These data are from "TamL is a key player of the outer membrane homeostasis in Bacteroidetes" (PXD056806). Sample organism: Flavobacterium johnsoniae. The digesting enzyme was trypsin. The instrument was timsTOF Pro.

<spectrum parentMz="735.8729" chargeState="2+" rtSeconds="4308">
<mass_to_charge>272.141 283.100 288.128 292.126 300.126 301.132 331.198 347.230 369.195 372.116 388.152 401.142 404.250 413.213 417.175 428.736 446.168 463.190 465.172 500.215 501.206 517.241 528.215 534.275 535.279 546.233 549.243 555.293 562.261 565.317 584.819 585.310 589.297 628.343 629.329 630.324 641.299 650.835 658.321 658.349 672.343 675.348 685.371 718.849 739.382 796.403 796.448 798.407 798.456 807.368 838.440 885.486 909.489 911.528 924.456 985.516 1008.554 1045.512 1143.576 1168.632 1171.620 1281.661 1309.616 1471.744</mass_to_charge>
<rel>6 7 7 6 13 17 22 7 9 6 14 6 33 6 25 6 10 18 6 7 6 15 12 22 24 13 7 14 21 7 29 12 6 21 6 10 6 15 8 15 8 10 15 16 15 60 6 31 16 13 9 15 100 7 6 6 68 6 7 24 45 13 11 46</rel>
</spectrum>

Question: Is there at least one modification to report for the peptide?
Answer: None to report.

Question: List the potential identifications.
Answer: GNQYVLNFMGVTK
P(correct): 0.99
Also possible: none

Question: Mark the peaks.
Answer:
  283.100 b3-NH3
  347.230 y3
  404.250 y4
  446.168 b4-NH3
  463.190 b4
  562.261 b5
  658.321 b6-NH3
  675.348 b6
  796.403 y7
  909.489 y8
  1008.554 y9
  1171.620 y10
  1281.661 y11-H2O

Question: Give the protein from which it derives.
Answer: Outer membrane lipoprotein-sorting protein (SAMN05444388_106153, A0A1M5Q2X5), residues 85 to 97; number of other genes with the same peptide: 1.